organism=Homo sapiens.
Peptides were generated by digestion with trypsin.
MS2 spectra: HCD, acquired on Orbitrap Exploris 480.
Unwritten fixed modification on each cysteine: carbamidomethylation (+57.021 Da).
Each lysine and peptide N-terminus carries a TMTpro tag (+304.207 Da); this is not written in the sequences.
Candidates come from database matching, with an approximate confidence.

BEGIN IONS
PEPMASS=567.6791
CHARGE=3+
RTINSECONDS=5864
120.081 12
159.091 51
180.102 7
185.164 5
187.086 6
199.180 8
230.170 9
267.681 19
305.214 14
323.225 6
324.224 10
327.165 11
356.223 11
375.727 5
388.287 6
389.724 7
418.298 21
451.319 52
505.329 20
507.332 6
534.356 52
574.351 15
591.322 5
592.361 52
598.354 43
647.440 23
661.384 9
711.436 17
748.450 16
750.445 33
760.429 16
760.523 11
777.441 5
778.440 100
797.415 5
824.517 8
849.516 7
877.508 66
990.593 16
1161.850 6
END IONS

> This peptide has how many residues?
Length: 9 residues.

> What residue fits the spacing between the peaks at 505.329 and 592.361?
It works out to 87.032, which fits serine (S) (residue mass 87.032).

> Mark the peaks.
159.091: Imm-W | 305.214: cleaved tag | 324.224: y3-CH4SO++ | 356.223: y3++ | 418.298: b1 | 451.319: y1 | 505.329: b2 | 534.356: y2-CH4SO | 574.351: b3-H2O | 592.361: b3 | 598.354: y2 | 647.440: y3-CH4SO | 711.436: y3 | 750.445: a4 | 760.429: b4-H2O | 760.523: y4-CH4SO | 778.440: b4 | 824.517: y4 | 849.516: a5 | 877.508: b5 | 990.593: b6

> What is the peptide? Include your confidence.
LSSWVLLM[Oxidation]K
Assignment confidence: 0.99

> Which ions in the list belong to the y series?
y1, y2, y3 and y4.